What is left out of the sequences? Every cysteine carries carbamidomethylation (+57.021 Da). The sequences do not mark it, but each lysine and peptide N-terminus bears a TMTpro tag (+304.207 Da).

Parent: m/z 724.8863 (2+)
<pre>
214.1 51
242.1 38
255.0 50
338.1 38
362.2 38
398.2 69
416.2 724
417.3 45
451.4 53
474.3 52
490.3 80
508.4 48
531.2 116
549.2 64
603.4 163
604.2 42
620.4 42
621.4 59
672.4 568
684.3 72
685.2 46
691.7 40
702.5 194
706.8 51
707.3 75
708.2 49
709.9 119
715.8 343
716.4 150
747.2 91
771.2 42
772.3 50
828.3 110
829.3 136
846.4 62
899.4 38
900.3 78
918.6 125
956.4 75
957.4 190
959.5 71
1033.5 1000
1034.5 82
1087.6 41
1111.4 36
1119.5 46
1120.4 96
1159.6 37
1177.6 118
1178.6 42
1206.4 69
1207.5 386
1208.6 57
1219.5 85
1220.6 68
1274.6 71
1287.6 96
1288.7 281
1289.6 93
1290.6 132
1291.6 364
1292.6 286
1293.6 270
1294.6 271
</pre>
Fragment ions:
255.0,y2-NH3+
362.2,b1+
398.2,y4-H2O+
416.2,y4+
417.3,y4+ isotope
490.3,b2+
531.2,y5+
603.4,b3+
702.5,b4+
715.8,precursor-H2O++
747.2,y7+
828.3,y8-H2O+
829.3,y8-NH3+
846.4,y8+
918.6,b6+
959.5,y9+
1033.5,b7+
1034.5,b7+ isotope
1087.6,y10+
1159.6,b9-H2O+
1177.6,b9+
1178.6,b9+ isotope
1274.6,b10+
Leading candidate: GQLVSEDGSPR (near certain)
Calculated monoisotopic mass: 1447.7592 Da
Precursor error: -0.8 ppm
Matched intensity: 44%
Cleavages seen: 8 of 10
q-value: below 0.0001
Residues the ladder does not order: S5-E6, G8-S9

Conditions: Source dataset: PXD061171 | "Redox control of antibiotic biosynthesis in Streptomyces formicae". The sample derives from Streptomyces formicae. The digesting enzyme was trypsin. Instrument: Orbitrap Eclipse, CID. Low-resolution MS/MS; allow 0.5 m/z on fragment masses.